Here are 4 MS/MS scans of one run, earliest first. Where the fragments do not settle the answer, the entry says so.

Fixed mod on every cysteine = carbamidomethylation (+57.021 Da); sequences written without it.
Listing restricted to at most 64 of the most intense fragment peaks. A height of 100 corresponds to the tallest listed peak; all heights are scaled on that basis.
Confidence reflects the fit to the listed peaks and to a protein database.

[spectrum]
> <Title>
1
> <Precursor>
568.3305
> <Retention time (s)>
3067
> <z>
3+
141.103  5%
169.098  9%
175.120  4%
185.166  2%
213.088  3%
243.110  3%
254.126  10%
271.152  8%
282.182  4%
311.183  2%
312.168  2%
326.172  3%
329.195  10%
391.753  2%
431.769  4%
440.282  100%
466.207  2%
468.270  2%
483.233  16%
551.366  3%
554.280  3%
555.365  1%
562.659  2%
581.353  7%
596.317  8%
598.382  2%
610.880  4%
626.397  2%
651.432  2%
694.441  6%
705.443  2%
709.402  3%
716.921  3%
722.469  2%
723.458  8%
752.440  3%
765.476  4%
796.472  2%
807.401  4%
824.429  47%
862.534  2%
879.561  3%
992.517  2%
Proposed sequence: NRPDILDPALLRPGR - 0.40; NRPDIIDPAILRPGR - 0.40; NRPDLLDPALLRPGR - 0.15
Annotated peaks for the leading candidate:
internal PA-28	141.103
internal PA	169.098
y1	175.120
internal PD	213.088
b2-17	254.126
b2	271.152
internal PAL	282.182
y3-18	311.183
y3-17	312.168
internal PDI	326.172
y3	329.195
y7^2	391.753
y8-17^2	431.769
y8^2	440.282
b4-17	466.207
y4-17	468.270
b4	483.233
internal PALLR	551.366
precursor-17^3	562.659
y5-17	581.353
b5	596.317
y5	598.382
y11^2	610.880
y6-17	694.441
b6	709.402
y13^2	716.921
y7-17	765.476
b7-17	807.401
b7	824.429
y8-17	862.534
y8	879.561
b9	992.517

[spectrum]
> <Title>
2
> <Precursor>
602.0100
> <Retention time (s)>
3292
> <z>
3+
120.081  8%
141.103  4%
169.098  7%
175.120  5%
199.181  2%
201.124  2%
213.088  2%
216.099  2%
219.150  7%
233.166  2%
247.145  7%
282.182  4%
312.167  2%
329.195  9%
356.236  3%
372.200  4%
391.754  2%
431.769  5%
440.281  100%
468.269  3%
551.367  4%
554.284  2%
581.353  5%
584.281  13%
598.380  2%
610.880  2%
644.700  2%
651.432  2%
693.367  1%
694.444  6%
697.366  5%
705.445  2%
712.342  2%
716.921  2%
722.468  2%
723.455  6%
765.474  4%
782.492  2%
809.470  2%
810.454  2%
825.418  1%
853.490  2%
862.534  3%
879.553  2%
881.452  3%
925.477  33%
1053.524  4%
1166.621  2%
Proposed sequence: TNRPDILDPALLRPGR - 0.40; TNRPDIIDPAILRPGR - 0.40; TNRPDLLDPALLRPGR - 0.15
Annotated peaks for the leading candidate:
internal PA-28	141.103
internal PA	169.098
y1	175.120
internal PD	213.088
b2	216.099
internal PAL	282.182
y3-17	312.167
y3	329.195
y6^2	356.236
b3	372.200
y7^2	391.754
y8-17^2	431.769
y8^2	440.281
y4-17	468.269
internal PALLR	551.367
internal PDILD	554.284
y5-17	581.353
b5	584.281
y5	598.380
y11^2	610.880
y6-17	694.444
b6	697.366
y13^2	716.921
y7-17	765.474
b7	810.454
y8-17	862.534
y8	879.553
b8	925.477

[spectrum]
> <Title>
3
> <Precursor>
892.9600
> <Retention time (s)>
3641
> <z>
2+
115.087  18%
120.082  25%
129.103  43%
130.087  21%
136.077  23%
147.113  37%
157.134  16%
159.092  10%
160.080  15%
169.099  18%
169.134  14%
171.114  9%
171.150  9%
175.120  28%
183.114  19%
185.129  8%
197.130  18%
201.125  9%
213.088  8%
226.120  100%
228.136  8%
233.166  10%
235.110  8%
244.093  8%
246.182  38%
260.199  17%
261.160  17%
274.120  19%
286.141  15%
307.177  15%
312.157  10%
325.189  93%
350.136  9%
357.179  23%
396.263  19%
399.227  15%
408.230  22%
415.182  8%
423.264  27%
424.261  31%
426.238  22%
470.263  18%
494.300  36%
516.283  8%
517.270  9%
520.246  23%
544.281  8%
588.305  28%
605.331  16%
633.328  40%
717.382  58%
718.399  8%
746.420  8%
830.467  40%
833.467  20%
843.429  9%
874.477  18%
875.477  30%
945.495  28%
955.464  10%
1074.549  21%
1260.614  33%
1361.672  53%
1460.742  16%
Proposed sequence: VPQVTWEDIGGLEDVK - 0.99
Chemical formula: C80H125N19O27; Protein match: Transitional endoplasmic reticulum ATPase (VCP, P55072); Residues: 471-486
Annotated peaks:
y1-18	129.103
y1-17	130.087
y1	147.113
imm(W)	159.092
a2	169.134
b2	197.130
internal IGG	228.136
y2	246.182
internal DIG	286.141
b3-18	307.177
b3	325.189
internal GGLE	357.179
a4	396.263
internal EDIG	415.182
b4	424.261
internal PQVT	426.238
y7	717.382
y8	830.467
y15^2	843.429
y9	945.495
b8	955.464
y10	1074.549
y11	1260.614
y12	1361.672
y13	1460.742

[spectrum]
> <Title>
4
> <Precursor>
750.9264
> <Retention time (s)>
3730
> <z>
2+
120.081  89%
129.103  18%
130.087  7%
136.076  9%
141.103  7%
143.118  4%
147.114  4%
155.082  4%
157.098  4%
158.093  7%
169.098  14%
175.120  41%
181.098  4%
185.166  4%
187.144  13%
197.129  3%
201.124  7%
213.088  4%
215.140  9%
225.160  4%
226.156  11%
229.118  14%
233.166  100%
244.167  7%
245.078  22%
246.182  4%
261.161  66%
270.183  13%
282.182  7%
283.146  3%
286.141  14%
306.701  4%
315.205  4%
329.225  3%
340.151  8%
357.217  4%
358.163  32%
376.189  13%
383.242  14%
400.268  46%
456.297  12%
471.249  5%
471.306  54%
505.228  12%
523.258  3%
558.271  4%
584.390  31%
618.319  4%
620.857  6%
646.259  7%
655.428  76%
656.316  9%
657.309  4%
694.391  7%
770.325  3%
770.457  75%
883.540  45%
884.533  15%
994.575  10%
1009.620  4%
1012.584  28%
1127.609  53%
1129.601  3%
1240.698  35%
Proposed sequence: IFIDELDAIAPKR - 0.99
Chemical formula: C69H113N17O20; Protein match: Transitional endoplasmic reticulum ATPase (VCP, P55072); Residues: 301-313
Annotated peaks:
imm(F)	120.081
internal AP-28	141.103
y1-17	158.093
internal AP	169.098
y1	175.120
internal ID-28	201.124
internal PK	226.156
internal ID	229.118
a2	233.166
internal DE	245.078
b2	261.161
internal IAP	282.182
internal IDE-18	340.151
internal IDE	358.163
internal FID	376.189
y3-17	383.242
y3	400.268
internal IDEL	471.249
y4	471.306
internal FIDE	505.228
y5	584.390
b5	618.319
y11^2	620.857
y6	655.428
y12^2	694.391
y7	770.457
y8	883.540
y9-18	994.575
y9	1012.584
y10	1127.609
y11	1240.698

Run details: Species of origin: Homo sapiens. Peptides were fragmented with HCD.